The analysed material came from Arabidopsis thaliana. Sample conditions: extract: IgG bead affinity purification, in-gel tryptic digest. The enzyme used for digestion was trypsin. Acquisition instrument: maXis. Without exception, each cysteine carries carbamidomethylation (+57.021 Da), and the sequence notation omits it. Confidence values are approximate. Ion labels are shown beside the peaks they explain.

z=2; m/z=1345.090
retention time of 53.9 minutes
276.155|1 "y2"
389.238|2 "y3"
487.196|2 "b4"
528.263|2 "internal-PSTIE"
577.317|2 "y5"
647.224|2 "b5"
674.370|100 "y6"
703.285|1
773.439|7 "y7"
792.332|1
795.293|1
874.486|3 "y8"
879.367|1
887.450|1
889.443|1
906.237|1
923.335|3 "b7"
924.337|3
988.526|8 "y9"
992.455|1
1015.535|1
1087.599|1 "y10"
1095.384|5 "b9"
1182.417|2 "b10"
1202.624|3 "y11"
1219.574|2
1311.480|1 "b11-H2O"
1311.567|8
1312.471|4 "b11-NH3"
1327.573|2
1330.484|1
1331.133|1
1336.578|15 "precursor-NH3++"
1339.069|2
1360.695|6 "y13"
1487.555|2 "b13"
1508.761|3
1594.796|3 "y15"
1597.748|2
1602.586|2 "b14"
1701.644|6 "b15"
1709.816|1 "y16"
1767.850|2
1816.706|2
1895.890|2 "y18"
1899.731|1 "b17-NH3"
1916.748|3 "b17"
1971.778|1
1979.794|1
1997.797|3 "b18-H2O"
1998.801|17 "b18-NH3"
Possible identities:
* [Delta:H(2)C(2)]-VCNSCFEGDSFGTDVNTVPSTIEK [probable, 85%]
PTMs: an acetaldehyde adduct on the N-terminus
Bond coverage: 17 of 23
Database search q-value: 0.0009